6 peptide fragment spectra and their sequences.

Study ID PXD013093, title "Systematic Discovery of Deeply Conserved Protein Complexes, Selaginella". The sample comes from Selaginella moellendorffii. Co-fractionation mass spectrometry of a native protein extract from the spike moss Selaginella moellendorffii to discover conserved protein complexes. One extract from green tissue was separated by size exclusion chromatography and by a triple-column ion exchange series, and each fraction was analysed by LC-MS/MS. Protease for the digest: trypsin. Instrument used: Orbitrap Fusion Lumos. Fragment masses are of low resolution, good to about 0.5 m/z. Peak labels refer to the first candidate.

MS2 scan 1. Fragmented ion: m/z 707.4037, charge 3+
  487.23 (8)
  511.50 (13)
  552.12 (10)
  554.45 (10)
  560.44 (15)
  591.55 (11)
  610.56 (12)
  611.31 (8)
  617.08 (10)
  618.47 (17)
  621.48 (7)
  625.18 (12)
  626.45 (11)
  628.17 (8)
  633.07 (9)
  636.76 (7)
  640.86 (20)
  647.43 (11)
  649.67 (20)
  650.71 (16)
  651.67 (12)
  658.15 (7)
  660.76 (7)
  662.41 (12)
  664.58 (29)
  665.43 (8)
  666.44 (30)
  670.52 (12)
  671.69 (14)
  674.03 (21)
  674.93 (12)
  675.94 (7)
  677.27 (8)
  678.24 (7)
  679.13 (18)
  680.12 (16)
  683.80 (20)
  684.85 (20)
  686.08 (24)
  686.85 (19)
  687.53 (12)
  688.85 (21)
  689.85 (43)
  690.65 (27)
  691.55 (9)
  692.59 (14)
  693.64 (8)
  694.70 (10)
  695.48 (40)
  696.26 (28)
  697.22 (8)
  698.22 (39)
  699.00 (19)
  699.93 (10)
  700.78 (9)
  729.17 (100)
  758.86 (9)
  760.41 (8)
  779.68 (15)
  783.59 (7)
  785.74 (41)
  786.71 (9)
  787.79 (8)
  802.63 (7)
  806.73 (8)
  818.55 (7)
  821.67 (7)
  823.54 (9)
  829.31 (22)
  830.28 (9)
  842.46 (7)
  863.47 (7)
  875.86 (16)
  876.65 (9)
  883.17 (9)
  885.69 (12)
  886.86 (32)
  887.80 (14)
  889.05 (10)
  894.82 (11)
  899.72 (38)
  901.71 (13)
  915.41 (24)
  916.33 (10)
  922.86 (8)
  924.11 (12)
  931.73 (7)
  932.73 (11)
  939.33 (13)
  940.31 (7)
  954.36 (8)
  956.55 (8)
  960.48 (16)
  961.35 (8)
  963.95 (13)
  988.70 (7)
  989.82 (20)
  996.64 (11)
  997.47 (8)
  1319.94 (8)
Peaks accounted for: y5 511.50, y6 610.56, y11++ 611.31, y15++ 818.55, y19++ 996.64, b8 802.63, b9 899.72, b18++ 939.33
Candidate: KEIGGFAVPDVLHFVPGLPK, 90%
Matched intensity: 7%
Neutral mass: 2119.189 Da
Order not shown by the fragments: E2-G5, F6-V8, D10-F14, P16-L18, P19-K20

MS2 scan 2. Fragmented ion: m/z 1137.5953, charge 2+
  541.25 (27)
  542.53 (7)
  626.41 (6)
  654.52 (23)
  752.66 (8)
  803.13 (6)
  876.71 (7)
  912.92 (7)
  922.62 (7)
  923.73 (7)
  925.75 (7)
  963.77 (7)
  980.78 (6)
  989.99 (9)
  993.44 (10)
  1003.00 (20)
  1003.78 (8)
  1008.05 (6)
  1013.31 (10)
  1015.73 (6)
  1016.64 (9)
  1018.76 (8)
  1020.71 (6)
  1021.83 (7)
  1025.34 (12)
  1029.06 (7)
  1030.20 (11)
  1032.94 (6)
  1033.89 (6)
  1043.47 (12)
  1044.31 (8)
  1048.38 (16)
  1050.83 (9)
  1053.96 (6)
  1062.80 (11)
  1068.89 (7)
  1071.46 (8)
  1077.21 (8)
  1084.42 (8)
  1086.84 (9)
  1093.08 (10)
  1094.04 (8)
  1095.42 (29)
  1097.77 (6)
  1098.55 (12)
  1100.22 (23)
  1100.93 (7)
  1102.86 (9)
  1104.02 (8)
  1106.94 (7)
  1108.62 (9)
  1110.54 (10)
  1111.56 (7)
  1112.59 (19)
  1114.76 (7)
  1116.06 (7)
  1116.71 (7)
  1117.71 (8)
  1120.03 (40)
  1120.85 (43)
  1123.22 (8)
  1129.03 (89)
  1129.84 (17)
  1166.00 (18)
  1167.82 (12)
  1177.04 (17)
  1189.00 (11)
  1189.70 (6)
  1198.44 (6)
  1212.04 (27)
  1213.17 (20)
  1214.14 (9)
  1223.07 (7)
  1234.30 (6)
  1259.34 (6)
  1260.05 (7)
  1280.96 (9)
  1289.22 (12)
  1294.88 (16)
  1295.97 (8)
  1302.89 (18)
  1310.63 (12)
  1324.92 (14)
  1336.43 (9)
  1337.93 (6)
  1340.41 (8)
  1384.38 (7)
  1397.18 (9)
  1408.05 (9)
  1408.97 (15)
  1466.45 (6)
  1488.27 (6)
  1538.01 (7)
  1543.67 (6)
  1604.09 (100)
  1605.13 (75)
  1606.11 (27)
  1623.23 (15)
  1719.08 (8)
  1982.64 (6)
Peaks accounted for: y6 752.66, y8 922.62, y10 1166.00, y11 1294.88, y12 1408.05, y14 1604.09, y18++ 1025.34, b9 980.78, b5-NH3 541.25, b6-NH3 654.52, b9-NH3 963.77, b16-H2O 1719.08, a12 1324.92, prec-H2O++ 1129.03, y11 13C 1295.97, y14 13C 1605.13
Candidate: QPFGQIPVLENEGLTLFESR, 90%
Matched intensity: 32%
From protein: glutathione transferase (SELMODRAFT_142654, D8R0M0)
Neutral mass: 2273.176 Da
Order not shown by the fragments: Q1-P2, F3-I6, P7-V8, N11-E12, G13-L14, T15-R20

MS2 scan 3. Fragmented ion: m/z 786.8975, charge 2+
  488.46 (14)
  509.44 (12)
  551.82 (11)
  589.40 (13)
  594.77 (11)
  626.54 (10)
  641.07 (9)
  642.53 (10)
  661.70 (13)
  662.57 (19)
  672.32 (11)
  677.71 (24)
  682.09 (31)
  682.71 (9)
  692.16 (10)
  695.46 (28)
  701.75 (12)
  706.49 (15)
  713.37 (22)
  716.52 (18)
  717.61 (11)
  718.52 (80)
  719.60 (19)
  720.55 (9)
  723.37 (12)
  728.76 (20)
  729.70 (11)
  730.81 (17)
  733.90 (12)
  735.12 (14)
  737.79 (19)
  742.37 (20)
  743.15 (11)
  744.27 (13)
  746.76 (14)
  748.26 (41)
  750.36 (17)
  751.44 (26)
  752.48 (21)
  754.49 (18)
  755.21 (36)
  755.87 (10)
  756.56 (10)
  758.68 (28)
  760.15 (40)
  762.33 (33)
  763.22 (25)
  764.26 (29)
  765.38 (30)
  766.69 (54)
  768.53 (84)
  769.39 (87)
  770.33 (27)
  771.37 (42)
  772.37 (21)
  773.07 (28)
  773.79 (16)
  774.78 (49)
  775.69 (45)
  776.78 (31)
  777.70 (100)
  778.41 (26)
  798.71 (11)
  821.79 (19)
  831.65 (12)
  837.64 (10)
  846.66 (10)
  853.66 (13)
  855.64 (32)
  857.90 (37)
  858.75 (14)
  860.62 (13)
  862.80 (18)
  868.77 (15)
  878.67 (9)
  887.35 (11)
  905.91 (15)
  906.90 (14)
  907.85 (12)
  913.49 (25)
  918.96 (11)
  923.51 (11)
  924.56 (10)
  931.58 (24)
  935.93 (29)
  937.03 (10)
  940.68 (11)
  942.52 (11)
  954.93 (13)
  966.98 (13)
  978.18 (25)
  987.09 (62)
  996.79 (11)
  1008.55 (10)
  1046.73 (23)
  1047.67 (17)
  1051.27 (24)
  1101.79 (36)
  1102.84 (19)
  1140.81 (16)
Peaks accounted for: y8 718.52, y11 931.58, b8 713.37, prec-H2O++ 777.70, y8 13C 719.60
Candidate: AAGVDLDAAAPAASSGTK, 90%
Matched intensity: 11%
From protein: Thylakoid membrane protein slr0575 (SELMODRAFT_132544, D8T5S7)
Neutral mass: 1571.780 Da
Order not shown by the fragments: A1-D7, P11-K18

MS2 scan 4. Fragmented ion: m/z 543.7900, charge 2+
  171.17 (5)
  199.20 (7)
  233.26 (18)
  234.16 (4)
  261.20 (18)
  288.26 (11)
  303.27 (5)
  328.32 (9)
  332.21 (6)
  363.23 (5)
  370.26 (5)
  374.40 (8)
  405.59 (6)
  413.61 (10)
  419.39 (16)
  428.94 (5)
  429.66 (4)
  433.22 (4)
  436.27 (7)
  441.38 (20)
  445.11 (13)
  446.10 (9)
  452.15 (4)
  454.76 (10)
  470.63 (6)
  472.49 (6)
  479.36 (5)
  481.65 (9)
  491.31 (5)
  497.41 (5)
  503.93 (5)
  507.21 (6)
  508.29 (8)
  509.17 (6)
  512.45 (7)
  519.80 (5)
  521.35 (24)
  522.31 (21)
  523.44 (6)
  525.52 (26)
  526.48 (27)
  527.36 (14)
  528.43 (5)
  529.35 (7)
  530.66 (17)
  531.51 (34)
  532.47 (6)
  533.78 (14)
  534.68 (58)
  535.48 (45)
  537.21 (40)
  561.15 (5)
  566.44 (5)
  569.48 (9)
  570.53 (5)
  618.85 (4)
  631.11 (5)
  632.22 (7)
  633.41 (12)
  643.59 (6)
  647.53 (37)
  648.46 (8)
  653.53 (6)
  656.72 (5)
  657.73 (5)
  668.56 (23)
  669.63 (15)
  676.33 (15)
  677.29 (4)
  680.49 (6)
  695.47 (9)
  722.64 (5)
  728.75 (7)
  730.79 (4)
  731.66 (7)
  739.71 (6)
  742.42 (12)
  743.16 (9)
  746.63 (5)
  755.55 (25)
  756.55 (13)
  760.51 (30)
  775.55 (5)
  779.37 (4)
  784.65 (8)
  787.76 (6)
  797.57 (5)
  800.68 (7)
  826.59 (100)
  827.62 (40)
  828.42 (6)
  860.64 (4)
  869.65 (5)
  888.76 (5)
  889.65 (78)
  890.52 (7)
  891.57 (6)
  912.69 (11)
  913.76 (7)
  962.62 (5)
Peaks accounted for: y2 303.27, y3 374.40, y4 521.35, y5 668.56, y6 755.55, y7 826.59, b4 419.39, b5 566.44, b7 784.65, b8 912.69, b6-H2O 695.47, a2 233.26, b2 or y4++ 261.20, prec-H2O++ 534.68, y6 13C 756.55, y7 13C 827.62, b8 13C 913.76
Candidate: FLASFFAQR, 99%
Matched intensity: 31%
Neutral mass: 1085.565 Da
Order not shown by the fragments: F1-L2

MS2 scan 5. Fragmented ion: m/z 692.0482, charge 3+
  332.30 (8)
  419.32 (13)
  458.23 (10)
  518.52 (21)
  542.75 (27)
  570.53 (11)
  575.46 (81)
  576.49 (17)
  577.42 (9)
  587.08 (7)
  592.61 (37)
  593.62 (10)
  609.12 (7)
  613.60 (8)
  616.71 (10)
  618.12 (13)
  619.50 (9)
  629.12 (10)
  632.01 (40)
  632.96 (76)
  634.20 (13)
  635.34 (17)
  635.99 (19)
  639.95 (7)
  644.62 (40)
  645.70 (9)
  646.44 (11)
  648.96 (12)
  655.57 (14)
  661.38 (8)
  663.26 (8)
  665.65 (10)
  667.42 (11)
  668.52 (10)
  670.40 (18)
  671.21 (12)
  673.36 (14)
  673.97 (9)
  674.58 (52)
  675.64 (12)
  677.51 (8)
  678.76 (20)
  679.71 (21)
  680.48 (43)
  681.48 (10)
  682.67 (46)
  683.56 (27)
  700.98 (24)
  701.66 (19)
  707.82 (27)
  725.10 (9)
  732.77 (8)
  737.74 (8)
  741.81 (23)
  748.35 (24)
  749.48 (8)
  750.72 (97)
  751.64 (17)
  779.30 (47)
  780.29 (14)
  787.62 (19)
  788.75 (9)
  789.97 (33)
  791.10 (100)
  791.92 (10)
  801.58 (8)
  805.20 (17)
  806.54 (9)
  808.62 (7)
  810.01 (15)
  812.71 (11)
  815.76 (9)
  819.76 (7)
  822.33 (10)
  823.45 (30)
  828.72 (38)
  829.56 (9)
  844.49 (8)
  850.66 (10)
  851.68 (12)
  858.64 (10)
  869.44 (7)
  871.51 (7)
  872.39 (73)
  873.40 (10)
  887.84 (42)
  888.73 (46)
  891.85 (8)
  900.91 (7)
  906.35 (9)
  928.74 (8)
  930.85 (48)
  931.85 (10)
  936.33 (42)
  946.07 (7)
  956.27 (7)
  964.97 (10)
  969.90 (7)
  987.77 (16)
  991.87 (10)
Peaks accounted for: y4 332.30, y5 419.32, y7 575.46, y8 674.58, y9 787.62, y20++ 930.85, b12++ 609.12, b13++ 644.62, b14++ 700.98, b15++ 750.72, b16++ 779.30, b17++ 828.72, b18++ 872.39, b20++ 936.33, y10 or y18++ 858.64, y7 13C 576.49, y8 13C 675.64, y9 13C 788.75
Candidate: DVSGSFRPGVLTALVGVSGAGK, 99%
Matched intensity: 32%
Neutral mass: 2073.123 Da
Order not shown by the fragments: D1-V2, S3-T12, G19-A20, G21-K22

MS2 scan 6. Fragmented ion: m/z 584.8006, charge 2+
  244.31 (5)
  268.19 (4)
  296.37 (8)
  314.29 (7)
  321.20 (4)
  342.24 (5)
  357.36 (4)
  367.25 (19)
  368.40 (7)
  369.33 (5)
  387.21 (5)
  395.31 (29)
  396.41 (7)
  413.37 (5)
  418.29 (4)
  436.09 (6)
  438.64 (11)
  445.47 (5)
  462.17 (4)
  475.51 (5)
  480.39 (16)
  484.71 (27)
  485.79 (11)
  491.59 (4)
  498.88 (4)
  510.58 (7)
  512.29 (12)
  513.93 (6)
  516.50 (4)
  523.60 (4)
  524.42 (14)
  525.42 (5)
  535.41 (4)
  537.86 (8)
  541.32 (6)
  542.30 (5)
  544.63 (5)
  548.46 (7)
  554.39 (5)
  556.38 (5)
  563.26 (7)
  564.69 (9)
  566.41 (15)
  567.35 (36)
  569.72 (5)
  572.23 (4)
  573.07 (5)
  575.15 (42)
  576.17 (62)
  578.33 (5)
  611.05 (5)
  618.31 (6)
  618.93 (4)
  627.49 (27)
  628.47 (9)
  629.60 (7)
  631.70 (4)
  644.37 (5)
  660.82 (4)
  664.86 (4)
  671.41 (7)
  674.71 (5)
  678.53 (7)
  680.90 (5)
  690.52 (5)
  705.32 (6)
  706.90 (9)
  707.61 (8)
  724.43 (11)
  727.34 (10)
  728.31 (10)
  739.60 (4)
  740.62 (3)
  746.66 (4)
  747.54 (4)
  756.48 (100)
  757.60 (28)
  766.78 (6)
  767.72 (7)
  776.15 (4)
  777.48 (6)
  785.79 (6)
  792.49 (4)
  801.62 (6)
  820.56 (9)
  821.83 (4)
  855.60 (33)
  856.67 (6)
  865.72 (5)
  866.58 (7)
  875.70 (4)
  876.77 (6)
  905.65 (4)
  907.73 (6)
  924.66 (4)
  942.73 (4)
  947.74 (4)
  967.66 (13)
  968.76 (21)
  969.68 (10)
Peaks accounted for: y4 480.39, y5 627.49, y6 756.48, y7 855.60, y8 968.76, b3 314.29, b4 413.37, b3-H2O 296.37, b4-H2O 395.31, b5-H2O 524.42, prec-H2O++ 576.17, b4-H2O 13C 396.41, b5-H2O 13C 525.42, y5 13C 628.47, y6 13C 757.60, y7 13C 856.67, y8 13C 969.68
Candidate: EALVEFFEGK, 90%
Matched intensity: 40%
Neutral mass: 1167.587 Da
Order not shown by the fragments: E1-A2, F7-K10